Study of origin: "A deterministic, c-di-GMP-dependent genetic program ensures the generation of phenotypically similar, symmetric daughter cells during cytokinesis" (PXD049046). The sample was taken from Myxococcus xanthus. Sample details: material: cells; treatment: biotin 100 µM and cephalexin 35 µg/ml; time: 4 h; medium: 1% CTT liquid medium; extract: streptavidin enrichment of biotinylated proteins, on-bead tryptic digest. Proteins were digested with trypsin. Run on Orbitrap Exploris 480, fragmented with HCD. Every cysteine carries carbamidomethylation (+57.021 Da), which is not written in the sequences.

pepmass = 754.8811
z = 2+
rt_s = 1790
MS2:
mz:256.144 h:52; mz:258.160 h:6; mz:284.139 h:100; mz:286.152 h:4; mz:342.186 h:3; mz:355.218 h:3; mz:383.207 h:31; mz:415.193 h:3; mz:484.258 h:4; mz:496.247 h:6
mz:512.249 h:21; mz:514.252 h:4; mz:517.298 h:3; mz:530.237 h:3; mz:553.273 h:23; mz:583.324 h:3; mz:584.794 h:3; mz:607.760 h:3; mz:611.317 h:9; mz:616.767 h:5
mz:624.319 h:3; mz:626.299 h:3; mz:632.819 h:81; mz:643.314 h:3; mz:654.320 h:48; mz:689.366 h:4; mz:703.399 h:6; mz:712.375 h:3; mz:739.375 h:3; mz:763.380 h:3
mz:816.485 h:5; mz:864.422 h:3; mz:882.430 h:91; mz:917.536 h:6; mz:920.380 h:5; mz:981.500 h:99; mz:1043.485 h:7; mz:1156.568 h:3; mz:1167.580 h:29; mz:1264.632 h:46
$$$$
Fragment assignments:
| m/z | ion |
|---|---|
| 496.247 | y4 |
| 553.273 | y5 |
| 654.320 | y6 |
| 882.430 | y8 |
| 981.500 | y9 |
| 1167.580 | y10 |
| 1264.632 | y11 |
| 632.819 | y11++ |
| 689.366 | y12++ |
| 342.186 | b3 |
| 864.422 | y8-H2O |
| 256.144 | int PW-CO |
| 258.160 | int WV-CO |
| 284.139 | int PW |
| 286.152 | int WV |
| 383.207 | int PWV |
| 512.249 | int PWVE |
| 611.317 | int PWVEV |
Proposed peptide: MLPWVEVTGGTYR [99%]
Mods: none; Precursor mass error: -1.1 ppm; Explained intensity: 89%; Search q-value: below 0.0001; Measured neutral mass: 1507.748 Da; Order not shown by the fragments: E6-V7, G10-R13